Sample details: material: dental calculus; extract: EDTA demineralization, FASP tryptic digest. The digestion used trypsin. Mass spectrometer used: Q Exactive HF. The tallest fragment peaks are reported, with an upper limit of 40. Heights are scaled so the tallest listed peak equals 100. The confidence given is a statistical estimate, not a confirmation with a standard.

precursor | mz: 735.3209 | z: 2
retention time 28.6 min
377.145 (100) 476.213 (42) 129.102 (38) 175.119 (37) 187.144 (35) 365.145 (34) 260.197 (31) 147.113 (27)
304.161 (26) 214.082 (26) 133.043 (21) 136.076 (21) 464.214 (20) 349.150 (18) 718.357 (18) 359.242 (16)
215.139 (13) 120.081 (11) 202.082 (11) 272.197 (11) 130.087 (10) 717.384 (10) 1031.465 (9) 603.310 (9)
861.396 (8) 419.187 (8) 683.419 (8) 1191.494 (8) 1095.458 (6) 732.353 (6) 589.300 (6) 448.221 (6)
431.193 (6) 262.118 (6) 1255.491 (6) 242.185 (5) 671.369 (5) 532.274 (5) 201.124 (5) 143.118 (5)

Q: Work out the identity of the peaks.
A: {"y1": 175.119, "y2": 304.161, "y3": 419.187, "y4": 532.274, "y5": 603.310, "y6": 732.353, "y7": 861.396, "y9": 1095.458, "y10": 1255.491, "b2": 215.139, "y9-CH4SO": 1031.465, "y10-CH4SO": 1191.494, "a2": 187.144, "imm(C(cam))": 133.043}

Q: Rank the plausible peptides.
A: TLC(+57.02)SM(+15.99)EEAIN(+0.98)ER (confidence 99%)

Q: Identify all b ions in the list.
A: b2.

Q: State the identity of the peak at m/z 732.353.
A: Ion: y6. m/z: 732.353. Corresponds to the last 6 residues (EAINER), charge 1+.

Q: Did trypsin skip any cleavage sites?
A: There are none.

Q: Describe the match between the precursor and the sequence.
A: We calculate m/z 735.3160, so the error is +6.7 ppm.